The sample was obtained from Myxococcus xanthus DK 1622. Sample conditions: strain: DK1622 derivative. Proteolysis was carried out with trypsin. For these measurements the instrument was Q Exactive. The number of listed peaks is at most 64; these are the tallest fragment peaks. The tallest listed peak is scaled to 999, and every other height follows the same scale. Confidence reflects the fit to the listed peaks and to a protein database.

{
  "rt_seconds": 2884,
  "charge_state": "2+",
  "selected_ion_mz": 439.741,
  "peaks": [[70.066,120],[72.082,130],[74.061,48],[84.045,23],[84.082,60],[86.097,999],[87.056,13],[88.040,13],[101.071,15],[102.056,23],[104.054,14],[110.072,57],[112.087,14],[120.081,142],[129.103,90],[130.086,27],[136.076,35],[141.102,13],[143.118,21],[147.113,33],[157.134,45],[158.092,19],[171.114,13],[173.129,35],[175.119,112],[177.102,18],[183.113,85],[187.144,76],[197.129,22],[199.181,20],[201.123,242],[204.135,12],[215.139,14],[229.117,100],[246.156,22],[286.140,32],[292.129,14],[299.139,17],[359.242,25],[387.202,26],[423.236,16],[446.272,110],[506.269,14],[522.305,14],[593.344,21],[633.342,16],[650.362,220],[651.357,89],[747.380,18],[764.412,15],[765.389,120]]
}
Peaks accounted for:
| m/z | ion |
|---|---|
| 175.119 | y1 |
| 246.156 | y2 |
| 359.242 | y3 |
| 446.272 | y4 |
| 593.344 | y5 |
| 650.362 | y6 |
| 765.389 | y7 |
| 229.117 | b2 |
| 286.140 | b3 |
| 158.092 | y1-NH3 |
| 633.342 | y6-NH3 |
| 747.380 | y7-H2O |
| 201.123 | a2 |
| 292.129 | int GFS |
| 86.097 | immonium L/I |
| 88.040 | immonium D |
| 112.087 | immonium R-NH3 |
| 120.081 | immonium F |
Rank 1: LDGFSLAR
ID confidence: 0.99
Modifications: none | Order not shown by the fragments: none